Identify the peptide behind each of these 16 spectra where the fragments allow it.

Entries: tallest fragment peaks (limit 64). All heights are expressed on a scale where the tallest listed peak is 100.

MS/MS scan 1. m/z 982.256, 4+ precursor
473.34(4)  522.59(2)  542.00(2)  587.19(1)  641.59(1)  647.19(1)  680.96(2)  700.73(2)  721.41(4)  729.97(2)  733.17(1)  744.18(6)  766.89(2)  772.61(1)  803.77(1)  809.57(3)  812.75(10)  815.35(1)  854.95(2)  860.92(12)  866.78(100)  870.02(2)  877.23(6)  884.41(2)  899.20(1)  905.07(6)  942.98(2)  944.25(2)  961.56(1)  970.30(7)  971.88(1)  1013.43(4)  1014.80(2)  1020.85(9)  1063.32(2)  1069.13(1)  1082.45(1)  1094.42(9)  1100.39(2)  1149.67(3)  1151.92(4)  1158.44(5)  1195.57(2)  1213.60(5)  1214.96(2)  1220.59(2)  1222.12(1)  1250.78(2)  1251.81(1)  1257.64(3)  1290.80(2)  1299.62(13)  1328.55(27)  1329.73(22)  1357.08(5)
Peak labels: 473.34 = y2 | 522.59 = y5²⁺ | 721.41 = b4 | 744.18 = y9²⁺ | 812.75 = y10²⁺ | 860.92 = b13-H2O²⁺ | 866.78 = y18³⁺ | 877.23 = y11²⁺ | 884.41 = b5 | 1013.43 = b6 | 1020.85 = y13²⁺ | 1094.42 = y14²⁺ | 1213.60 = b8 | 1299.62 = y18²⁺ | 1328.55 = b9 | 1329.73 = b9 13C
Proposed peptide: [TMT6plex]-FSQEYESIDPGQQFTWEHSNLEVNK[TMT6plex]PK[TMT6plex] picked at isotope +1
Confidence: 95%
Backbone bonds with an ion: 12 of 26 | Order not shown by the fragments: F1-E4, S7-I8, P10-Q13, T15-W16, S19-E22, V23-K25, P26-K27

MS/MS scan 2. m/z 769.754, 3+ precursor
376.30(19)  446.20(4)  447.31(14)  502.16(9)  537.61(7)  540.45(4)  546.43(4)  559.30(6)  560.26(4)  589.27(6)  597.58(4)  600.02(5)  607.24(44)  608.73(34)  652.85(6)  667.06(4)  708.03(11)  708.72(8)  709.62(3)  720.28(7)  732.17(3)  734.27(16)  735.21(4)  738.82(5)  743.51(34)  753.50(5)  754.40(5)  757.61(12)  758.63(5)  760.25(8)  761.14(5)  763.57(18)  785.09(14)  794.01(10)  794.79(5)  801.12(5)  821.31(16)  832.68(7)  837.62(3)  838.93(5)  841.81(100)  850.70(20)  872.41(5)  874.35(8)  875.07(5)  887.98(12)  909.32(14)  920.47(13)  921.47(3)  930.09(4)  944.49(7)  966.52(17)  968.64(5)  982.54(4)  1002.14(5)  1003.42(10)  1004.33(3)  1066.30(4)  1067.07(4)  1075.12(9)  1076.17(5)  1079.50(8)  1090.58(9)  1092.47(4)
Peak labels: 376.30 = y1 | 447.31 = y2 | 589.27 = y3-H2O | 607.24 = y3 | 608.73 = y9²⁺ | 708.03 = b10²⁺ | 708.72 = y11²⁺ | 720.28 = y4 | 734.27 = b11-H2O²⁺ | 743.51 = b11²⁺ | 760.25 = b4-NH3 | 761.14 = b4-NH3 13C | 763.57 = parent-H2O³⁺ | 785.09 = b12-H2O²⁺ | 794.01 = b12²⁺ | 821.31 = y5 | 841.81 = b13-H2O²⁺ | 850.70 = b13²⁺ | 872.41 = b5-H2O | 874.35 = y6-H2O | 909.32 = y14²⁺ | 1003.42 = b6 | 1004.33 = b6 13C | 1090.58 = b7
Proposed peptide: [TMT6plex]-C[Carbamidomethyl]VC[Carbamidomethyl]QILSPNLATLC[Carbamidomethyl]AK[TMT6plex] picked at isotope +1
Confidence: 99%
Backbone bonds with an ion: 10 of 15 | Order not shown by the fragments: C1-V2, C3-I5, P8-L10

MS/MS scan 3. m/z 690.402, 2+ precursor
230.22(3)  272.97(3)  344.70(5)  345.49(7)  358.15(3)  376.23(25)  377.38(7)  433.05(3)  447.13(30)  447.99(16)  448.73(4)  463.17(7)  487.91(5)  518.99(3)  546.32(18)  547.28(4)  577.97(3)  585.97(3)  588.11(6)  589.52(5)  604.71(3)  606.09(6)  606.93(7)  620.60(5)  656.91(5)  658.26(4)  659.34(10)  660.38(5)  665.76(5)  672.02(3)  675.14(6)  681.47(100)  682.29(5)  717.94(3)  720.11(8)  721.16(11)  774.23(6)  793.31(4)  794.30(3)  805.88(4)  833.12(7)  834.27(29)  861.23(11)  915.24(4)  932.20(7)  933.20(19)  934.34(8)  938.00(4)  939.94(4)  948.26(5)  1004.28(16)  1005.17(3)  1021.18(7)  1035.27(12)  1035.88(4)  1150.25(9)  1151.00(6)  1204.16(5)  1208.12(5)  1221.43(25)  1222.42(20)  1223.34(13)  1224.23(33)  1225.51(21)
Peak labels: 358.15 = y1-H2O | 376.23 = y1 | 377.38 = y1 13C | 447.13 = y2 | 546.32 = y3 | 547.28 = y3 13C | 588.11 = b4-H2O | 606.09 = b4 | 659.34 = y4 | 660.38 = y4 13C | 720.11 = b5 | 915.24 = b7-NH3
Proposed peptide: [TMT6plex]-DSSSNLVAK[TMT6plex] picked at isotope +1
Confidence: 85%
Not ruled out: [TMT6plex]-DSSSN[Deamidated]LVAK[TMT6plex], 15%
Either deamidation, or the instrument picked a heavier isotope.
Backbone bonds with an ion: 5 of 8 | Order not shown by the fragments: D1-S4

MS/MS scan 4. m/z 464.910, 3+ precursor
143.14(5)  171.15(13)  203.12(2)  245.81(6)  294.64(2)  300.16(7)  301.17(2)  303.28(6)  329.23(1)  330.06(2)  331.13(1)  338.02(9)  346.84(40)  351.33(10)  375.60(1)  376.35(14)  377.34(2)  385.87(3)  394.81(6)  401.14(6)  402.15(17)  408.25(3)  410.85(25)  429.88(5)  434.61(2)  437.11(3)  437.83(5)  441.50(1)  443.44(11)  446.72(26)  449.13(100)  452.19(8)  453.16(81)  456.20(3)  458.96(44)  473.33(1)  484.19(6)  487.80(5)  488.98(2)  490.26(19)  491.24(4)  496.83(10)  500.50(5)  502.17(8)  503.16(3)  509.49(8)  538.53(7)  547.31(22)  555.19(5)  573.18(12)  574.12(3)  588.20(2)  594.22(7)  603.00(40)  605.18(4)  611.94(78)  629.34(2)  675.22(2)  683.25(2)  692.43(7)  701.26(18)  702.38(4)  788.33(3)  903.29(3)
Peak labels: 143.14 = a2 | 171.15 = b2 | 245.81 = y2²⁺ | 300.16 = b3 | 303.28 = y3²⁺ | 346.84 = y4²⁺ | 351.33 = b7²⁺ | 376.35 = y1 | 377.34 = y1 13C | 394.81 = b8²⁺ | 401.14 = b4 | 402.15 = y5-NH3²⁺ or y5-H2O²⁺ | 410.85 = y5²⁺ | 443.44 = b9-H2O²⁺ | 446.72 = y6²⁺ | 452.19 = b9²⁺ | 458.96 = parent-H2O³⁺ | 484.19 = b5-H2O | 490.26 = y2 | 491.24 = y2 13C | 496.83 = y7²⁺ | 502.17 = b5 | 503.16 = b5 13C | 509.49 = b10²⁺ | 547.31 = y8²⁺ | 573.18 = b6 | 574.12 = b6 13C | 603.00 = y9-H2O²⁺ | 605.18 = y3 | 611.94 = y9²⁺ | 692.43 = y4 | 701.26 = b7 | 702.38 = b7 13C | 788.33 = b8 | 903.29 = b9
Proposed peptide: AVETTAQSDNK[TMT6plex]
Confidence: 99%
Backbone bonds with an ion: 9 of 10 | Order not shown by the fragments: A1-V2

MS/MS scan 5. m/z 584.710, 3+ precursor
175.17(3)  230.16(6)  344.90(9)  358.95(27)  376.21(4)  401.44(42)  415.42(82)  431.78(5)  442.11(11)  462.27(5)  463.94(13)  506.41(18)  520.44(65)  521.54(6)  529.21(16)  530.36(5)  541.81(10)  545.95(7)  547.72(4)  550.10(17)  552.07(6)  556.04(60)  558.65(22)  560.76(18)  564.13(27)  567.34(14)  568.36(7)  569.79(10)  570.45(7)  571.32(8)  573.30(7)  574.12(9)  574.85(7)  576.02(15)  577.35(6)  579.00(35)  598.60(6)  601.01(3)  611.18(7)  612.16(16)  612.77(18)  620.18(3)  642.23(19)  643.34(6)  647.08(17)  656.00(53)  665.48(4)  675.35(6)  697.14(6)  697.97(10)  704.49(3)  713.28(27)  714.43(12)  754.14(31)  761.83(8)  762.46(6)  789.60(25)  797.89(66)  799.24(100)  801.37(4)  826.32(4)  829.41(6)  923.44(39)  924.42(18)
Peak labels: 358.95 = b1 or b2²⁺ | 415.42 = b3²⁺ | 442.11 = y4 | 462.27 = y9²⁺ | 463.94 = b4²⁺ | 520.44 = b5²⁺ | 529.21 = y5 | 530.36 = y5 13C | 556.04 = b6²⁺ | 612.77 = b7²⁺ | 642.23 = y6 | 643.34 = y6 13C | 656.00 = b8²⁺ | 704.49 = b9²⁺ | 713.28 = y7 | 714.43 = y7 13C | 754.14 = b10²⁺ | 789.60 = b11²⁺ | 801.37 = a3 | 826.32 = y8 | 829.41 = b3 | 923.44 = y9 | 924.42 = y9 13C
Proposed peptide: [TMT6plex]-EK[TMT6plex]LPLAISPVAR
Confidence: 99%
Backbone bonds with an ion: 9 of 11 | Order not shown by the fragments: E1-L3

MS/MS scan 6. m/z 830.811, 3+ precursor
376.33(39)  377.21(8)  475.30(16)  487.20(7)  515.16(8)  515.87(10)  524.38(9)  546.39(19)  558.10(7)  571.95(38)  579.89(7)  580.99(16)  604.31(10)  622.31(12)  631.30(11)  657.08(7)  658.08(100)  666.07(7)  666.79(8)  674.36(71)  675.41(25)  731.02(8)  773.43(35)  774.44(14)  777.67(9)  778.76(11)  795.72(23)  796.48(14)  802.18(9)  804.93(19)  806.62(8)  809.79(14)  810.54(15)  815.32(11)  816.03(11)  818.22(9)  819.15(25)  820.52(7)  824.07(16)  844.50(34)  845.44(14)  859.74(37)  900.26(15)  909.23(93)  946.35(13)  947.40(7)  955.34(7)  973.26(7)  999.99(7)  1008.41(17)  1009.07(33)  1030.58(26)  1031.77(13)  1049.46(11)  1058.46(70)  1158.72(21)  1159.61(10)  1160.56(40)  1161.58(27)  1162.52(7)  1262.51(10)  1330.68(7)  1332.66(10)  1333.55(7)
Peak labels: 376.33 = y1 | 377.21 = y1 13C | 475.30 = y2 | 487.20 = b3-H2O | 515.87 = y8²⁺ | 524.38 = b8²⁺ | 546.39 = y3 | 579.89 = y9²⁺ | 580.99 = b9²⁺ | 604.31 = b4 | 622.31 = b10-H2O²⁺ | 631.30 = b10²⁺ | 658.08 = b11-H2O²⁺ | 666.07 = y11²⁺ | 666.79 = b11²⁺ | 674.36 = y4 | 675.41 = y4 13C | 731.02 = b12²⁺ | 773.43 = y5 | 774.44 = y5 13C | 824.07 = b14²⁺ | 844.50 = y6 | 845.44 = y6 13C | 859.74 = b15²⁺ | 909.23 = b16²⁺ | 973.26 = b17²⁺ | 1008.41 = b18²⁺ | 1030.58 = y8 | 1031.77 = y8 13C | 1058.46 = b19²⁺ | 1158.72 = y9 | 1159.61 = y9 13C | 1160.56 = b9 | 1161.58 = b9 13C | 1330.68 = y11 | 1332.66 = b11 | 1333.55 = b11 13C
Proposed peptide: [TMT6plex]-TSSVTLQTITAQN[Deamidated]AAVQAVK[TMT6plex]
Confidence: 95%
Backbone bonds with an ion: 12 of 19 | Order not shown by the fragments: T1-V4, T5-T8, N13-A14

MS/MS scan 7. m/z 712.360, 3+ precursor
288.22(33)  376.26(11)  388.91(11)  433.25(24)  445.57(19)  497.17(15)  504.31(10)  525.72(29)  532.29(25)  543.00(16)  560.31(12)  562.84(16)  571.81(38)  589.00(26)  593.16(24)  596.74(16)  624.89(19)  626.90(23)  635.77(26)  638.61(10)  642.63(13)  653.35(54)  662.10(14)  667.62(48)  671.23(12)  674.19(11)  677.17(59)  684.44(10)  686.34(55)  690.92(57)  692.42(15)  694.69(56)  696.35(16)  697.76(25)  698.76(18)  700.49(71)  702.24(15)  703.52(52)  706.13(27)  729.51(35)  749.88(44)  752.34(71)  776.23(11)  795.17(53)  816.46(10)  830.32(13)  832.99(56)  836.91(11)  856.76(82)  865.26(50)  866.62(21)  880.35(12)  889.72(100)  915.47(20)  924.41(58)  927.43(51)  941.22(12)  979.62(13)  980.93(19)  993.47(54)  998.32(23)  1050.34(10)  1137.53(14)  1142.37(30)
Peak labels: 288.22 = y2 | 504.31 = y4 | 560.31 = b8²⁺ | 571.81 = y11²⁺ | 589.00 = b9²⁺ | 635.77 = y12²⁺ | 653.35 = b10²⁺ | 692.42 = y13²⁺ | 729.51 = y6 | 752.34 = b4 or b12²⁺ | 816.46 = b13²⁺ | 830.32 = y7 | 865.26 = b5 | 915.47 = b15-H2O²⁺ | 924.41 = b15²⁺ | 980.93 = b16²⁺ | 993.47 = b6 | 1050.34 = b7 | 1142.37 = y11
Proposed peptide: [TMT6plex]-MLDYLQGS[Dehydrated]GETPQTDIR
Confidence: 45%
Not ruled out: [TMT6plex]-MLDYLQGSGE[Dehydrated]TPQTDIR, 35%; [TMT6plex]-MLDYLQGSGET[Dehydrated]PQTDIR, 5%
The site of the modification is ambiguous.

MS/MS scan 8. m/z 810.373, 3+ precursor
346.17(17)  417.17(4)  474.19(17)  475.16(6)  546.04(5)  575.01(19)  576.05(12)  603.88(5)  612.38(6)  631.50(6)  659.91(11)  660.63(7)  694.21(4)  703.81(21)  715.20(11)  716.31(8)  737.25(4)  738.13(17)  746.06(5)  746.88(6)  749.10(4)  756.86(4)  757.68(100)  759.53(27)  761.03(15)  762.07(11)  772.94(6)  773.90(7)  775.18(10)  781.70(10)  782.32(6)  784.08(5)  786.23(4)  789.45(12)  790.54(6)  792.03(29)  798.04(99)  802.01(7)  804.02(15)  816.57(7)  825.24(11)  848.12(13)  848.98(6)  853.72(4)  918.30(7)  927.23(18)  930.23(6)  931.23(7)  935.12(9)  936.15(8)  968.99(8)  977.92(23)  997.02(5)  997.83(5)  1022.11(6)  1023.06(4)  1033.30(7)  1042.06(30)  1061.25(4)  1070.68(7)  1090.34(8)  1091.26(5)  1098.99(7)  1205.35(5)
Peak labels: 346.17 = y4 | 417.17 = y5 | 474.19 = y6 | 475.16 = y6 13C | 575.01 = y7 | 715.20 = b5 | 749.10 = y18²⁺ | 761.03 = y9 | 848.12 = y10 | 848.98 = y10 13C | 927.23 = b19²⁺ | 930.23 = b8 | 935.12 = y11 | 1022.11 = y12 | 1023.06 = y12 13C | 1090.34 = b9
Proposed peptide: [TMT6plex]-SLDGLSGAC[Carbamidomethyl]GGGGSSSSGETGAGGGR picked at isotope +2
Confidence: 99%
Backbone bonds with an ion: 11 of 25 | Order not shown by the fragments: S1-L5, S6-A8, G10-S14, G18-E19, G23-R26

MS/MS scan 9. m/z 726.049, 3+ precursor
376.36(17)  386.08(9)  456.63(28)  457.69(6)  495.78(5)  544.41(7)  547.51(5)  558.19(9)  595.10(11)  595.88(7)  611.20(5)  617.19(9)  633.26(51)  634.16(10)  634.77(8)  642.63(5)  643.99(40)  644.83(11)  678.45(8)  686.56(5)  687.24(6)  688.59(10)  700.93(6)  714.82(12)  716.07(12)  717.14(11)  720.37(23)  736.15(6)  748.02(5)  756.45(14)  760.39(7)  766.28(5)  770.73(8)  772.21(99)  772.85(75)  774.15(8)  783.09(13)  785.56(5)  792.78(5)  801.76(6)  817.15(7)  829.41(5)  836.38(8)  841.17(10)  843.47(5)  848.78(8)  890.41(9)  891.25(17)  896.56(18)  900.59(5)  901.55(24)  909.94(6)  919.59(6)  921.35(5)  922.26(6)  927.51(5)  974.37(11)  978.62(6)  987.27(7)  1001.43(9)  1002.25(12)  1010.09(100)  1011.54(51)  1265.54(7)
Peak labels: 376.36 = y1 | 386.08 = b2 | 456.63 = y6²⁺ | 544.41 = b4 | 633.26 = y3 | 634.16 = y3 13C | 720.37 = parent-H2O³⁺ | 756.45 = b6 | 760.39 = y11²⁺ | 772.21 = b13²⁺ | 817.15 = y12²⁺ | 836.38 = b14²⁺ | 841.17 = y5 | 919.59 = b7
Proposed peptide: [TMT6plex]-GVSAIVYMVDAADQEK[TMT6plex], carrying a sodium ion in place of a proton (+21.982 Da) at an undetermined site
Confidence: 90%

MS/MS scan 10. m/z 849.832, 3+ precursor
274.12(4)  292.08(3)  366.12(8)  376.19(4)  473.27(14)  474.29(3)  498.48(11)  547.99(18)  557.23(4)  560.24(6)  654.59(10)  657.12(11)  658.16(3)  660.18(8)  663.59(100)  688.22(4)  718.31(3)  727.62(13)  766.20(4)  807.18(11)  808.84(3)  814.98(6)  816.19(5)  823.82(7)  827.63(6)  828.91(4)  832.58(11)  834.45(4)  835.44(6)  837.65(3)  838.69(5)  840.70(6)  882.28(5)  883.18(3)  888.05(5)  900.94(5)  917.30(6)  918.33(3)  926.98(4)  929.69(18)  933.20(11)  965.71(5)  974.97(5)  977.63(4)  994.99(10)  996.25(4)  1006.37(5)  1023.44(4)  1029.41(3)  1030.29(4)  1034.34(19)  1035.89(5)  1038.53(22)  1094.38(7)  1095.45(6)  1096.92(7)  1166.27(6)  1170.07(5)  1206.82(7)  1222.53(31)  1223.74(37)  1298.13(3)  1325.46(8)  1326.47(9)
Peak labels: 376.19 = y1 | 473.27 = y2 | 474.29 = y2 13C | 498.48 = b7²⁺ | 547.99 = b8²⁺ | 557.23 = b3 | 560.24 = y3 | 663.59 = y10²⁺ | 688.22 = y4 | 727.62 = y11²⁺ | 882.28 = b6 | 883.18 = b6 13C | 917.30 = y6 | 918.33 = y6 13C | 994.99 = b16²⁺ | 1038.53 = b17²⁺ | 1222.53 = b9 | 1325.46 = y10
Proposed peptide: [TMT6plex]-LDVPLDLVQPPTITQQSPK[TMT6plex]
Confidence: 99%
Backbone bonds with an ion: 10 of 18 | Order not shown by the fragments: L1-V3, P4-D6, P10-I13, T14-Q15

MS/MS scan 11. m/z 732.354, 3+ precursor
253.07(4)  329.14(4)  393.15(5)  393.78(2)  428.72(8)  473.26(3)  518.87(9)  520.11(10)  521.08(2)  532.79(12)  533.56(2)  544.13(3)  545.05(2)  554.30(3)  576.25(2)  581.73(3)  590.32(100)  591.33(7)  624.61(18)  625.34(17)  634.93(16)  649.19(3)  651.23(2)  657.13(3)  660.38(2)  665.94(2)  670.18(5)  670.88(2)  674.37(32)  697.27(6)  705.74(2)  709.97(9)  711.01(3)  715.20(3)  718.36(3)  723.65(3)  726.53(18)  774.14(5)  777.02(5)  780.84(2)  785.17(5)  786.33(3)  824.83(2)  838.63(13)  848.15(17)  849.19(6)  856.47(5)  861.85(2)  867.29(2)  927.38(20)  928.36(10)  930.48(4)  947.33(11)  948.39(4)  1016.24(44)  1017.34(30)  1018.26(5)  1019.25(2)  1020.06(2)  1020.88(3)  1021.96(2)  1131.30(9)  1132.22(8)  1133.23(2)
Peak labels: 428.72 = b6²⁺ | 520.11 = y4 | 521.08 = y4 13C | 532.79 = b8²⁺ | 544.13 = b3 | 590.32 = b9²⁺ | 624.61 = b10²⁺ | 634.93 = y11²⁺ | 649.19 = y5 | 657.13 = b4 | 670.18 = y12²⁺ | 674.37 = b11²⁺ | 705.74 = y13²⁺ | 709.97 = b12²⁺ | 726.53 = parent-H2O³⁺ | 777.02 = y6 | 785.17 = b5 | 838.63 = b14²⁺ | 848.15 = y7 | 849.19 = y7 13C | 927.38 = b7 | 928.36 = b7 13C | 947.33 = y8 | 948.39 = y8 13C | 1016.24 = y9 | 1017.34 = y9 13C | 1131.30 = y10 | 1132.22 = y10 13C
Proposed peptide: [TMT6plex]-NEAIQAAHDS[Dehydrated]VAQEGQC[Carbamidomethyl]R
Confidence: 85%
Backbone bonds with an ion: 12 of 17 | Order not shown by the fragments: N1-A3, G15-R18

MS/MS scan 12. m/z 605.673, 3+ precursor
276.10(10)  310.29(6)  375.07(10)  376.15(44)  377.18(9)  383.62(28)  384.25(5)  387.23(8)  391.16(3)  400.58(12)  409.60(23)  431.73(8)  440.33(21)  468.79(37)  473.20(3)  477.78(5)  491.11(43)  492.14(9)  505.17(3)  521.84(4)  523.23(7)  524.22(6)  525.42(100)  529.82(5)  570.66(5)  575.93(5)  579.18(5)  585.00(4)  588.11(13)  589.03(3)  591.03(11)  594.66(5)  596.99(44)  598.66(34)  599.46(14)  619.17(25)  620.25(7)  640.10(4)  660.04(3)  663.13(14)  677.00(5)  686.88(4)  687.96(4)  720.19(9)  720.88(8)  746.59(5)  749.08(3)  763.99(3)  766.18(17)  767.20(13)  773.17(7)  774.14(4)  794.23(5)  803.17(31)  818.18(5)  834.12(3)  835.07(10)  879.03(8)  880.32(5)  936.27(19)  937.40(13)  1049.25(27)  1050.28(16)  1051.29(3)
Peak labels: 376.15 = y1 | 377.18 = y1 13C | 383.62 = y4²⁺ | 387.23 = b5²⁺ | 440.33 = y5²⁺ | 468.79 = b6²⁺ | 473.20 = y2-H2O | 491.11 = y2 | 492.14 = y2 13C | 521.84 = y6²⁺ | 525.42 = b7²⁺ | 598.66 = b8²⁺ | 619.17 = y3 | 620.25 = y3 13C | 660.04 = b4 | 663.13 = b9²⁺ | 720.19 = b10²⁺ | 766.18 = y4 | 773.17 = b5 | 774.14 = b5 13C | 936.27 = b6 | 937.40 = b6 13C | 1049.25 = b7 | 1050.28 = b7 13C
Proposed peptide: [TMT6plex]-TTNNLYIFQDK[TMT6plex]
Confidence: 99%
Backbone bonds with an ion: 7 of 10 | Order not shown by the fragments: T1-N4

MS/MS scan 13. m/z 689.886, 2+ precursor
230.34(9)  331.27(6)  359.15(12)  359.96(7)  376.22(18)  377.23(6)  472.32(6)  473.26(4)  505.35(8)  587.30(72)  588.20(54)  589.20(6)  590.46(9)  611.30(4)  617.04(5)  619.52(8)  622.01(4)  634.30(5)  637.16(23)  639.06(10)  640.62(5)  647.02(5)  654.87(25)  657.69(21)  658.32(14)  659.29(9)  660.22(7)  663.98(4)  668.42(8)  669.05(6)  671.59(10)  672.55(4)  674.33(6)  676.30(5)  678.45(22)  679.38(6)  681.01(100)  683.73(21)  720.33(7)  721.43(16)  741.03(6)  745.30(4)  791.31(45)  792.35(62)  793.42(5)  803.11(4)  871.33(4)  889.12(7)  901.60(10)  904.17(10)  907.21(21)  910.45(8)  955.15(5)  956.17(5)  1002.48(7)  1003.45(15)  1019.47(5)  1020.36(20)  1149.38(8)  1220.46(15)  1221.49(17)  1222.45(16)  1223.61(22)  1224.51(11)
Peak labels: 331.27 = a1 | 359.15 = b1 | 376.22 = y1 | 377.23 = y1 13C | 472.32 = b2 | 505.35 = y2 | 587.30 = b3 | 658.32 = b4 | 720.33 = y4 | 745.30 = b5 | 791.31 = y5 | 1019.47 = y7
Proposed peptide: [TMT6plex]-ELDASQEK[TMT6plex] picked at isotope +1
Confidence: 95%
Backbone bonds with an ion: 7 of 7 | Order not shown by the fragments: none

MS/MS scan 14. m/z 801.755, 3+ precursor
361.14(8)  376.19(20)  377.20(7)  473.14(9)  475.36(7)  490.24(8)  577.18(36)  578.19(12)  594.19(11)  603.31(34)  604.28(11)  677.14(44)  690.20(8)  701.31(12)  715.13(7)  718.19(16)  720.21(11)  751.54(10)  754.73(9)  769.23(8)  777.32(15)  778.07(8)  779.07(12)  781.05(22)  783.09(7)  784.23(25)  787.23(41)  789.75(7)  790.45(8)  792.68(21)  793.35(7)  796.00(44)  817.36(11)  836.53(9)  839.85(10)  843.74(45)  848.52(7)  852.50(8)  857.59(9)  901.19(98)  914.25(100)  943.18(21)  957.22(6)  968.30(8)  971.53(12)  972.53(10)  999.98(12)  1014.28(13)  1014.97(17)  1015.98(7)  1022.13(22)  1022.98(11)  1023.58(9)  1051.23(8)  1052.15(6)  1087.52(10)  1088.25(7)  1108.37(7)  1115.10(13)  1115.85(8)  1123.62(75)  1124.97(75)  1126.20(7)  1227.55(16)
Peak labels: 361.14 = b1 | 376.19 = y1 | 377.20 = y1 13C | 473.14 = y2-NH3 | 490.24 = y2 | 577.18 = b3 | 578.19 = b3 13C | 603.31 = y3 | 604.28 = y3 13C | 677.14 = y10²⁺ | 690.20 = b4 | 701.31 = y4-NH3 | 718.19 = y4 or b11²⁺ | 793.35 = a5 | 796.00 = parent-H2O³⁺ | 843.74 = b13²⁺ | 848.52 = y13-H2O²⁺ | 852.50 = y5-NH3 | 857.59 = y13²⁺ | 901.19 = b14²⁺ | 914.25 = y14²⁺ | 968.30 = y6 | 971.53 = y15²⁺ | 1014.28 = b16²⁺ | 1022.13 = y16²⁺ | 1051.23 = b7 | 1052.15 = b7 13C | 1108.37 = b8
Proposed peptide: [TMT6plex]-MTDIMTEGITIVEDINK[TMT6plex] with a sodium ion in place of a proton (+21.982 Da) (unlocalised)
Confidence: 90%

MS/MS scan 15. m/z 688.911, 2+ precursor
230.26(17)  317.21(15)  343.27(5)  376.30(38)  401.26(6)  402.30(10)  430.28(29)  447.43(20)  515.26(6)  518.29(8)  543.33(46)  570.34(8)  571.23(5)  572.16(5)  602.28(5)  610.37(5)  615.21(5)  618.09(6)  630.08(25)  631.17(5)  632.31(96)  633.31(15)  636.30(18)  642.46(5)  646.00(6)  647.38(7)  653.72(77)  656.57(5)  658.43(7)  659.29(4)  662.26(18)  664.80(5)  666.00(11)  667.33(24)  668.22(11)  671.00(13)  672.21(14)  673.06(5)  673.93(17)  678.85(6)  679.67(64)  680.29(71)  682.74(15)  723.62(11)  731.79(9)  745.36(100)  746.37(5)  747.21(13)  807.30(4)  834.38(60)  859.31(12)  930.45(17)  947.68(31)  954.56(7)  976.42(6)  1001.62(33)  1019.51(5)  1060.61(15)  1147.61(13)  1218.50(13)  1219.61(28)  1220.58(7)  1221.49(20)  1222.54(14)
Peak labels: 317.21 = b1 | 376.30 = y1 | 402.30 = a2 | 430.28 = b2 | 447.43 = y2 | 515.26 = a3 | 518.29 = y3 | 543.33 = b3 | 615.21 = y4-NH3 | 632.31 = y4 | 633.31 = y4 13C | 680.29 = parent-H2O²⁺ | 745.36 = b5 | 746.37 = b5 13C | 747.21 = y5 | 834.38 = y6 | 859.31 = b6 | 930.45 = b7 | 947.68 = y7 | 1001.62 = b8 | 1060.61 = y8
Proposed peptide: [TMT6plex]-SLISDNAAK[TMT6plex]
Confidence: 99%
Backbone bonds with an ion: 8 of 8 | Order not shown by the fragments: none

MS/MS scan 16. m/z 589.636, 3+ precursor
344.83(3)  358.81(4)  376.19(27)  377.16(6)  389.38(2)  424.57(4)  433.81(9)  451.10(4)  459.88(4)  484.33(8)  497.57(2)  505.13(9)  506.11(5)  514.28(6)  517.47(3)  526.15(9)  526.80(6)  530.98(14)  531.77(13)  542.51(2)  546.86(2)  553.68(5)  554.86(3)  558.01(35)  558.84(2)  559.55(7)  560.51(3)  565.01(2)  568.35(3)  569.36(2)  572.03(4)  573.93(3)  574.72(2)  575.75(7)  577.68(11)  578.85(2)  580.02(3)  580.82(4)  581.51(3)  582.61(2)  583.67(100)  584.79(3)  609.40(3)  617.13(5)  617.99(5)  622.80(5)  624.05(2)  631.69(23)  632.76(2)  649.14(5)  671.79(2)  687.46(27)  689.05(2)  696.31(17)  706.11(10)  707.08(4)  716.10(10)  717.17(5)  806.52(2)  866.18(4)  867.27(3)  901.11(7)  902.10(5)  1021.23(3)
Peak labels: 376.19 = y1 | 377.16 = y1 13C | 433.81 = y6²⁺ | 497.57 = y7²⁺ | 505.13 = y2 | 526.15 = y8²⁺ | 530.98 = b7²⁺ | 575.75 = y9²⁺ | 583.67 = parent-H2O³⁺ | 617.13 = b3 | 631.69 = b10²⁺ | 649.14 = y4 | 696.31 = b11²⁺ or y11-H2O²⁺ | 706.11 = y5 | 707.08 = y5 13C | 716.10 = b4 | 717.17 = b4 13C | 866.18 = y6 | 867.27 = y6 13C
Proposed peptide: [TMT6plex]-QC[Carbamidomethyl]VVGQC[Carbamidomethyl]GGSEK[TMT6plex]
Confidence: 99%
Backbone bonds with an ion: 8 of 11 | Order not shown by the fragments: Q1-V3, G9-S10

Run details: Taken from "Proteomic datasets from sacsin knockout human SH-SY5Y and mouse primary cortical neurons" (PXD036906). The specimen is from Mus musculus. The digest was prepared with trypsin. Spectra were acquired by CID fragmentation. Fragments were measured at unit resolution, so match them within 0.5 m/z.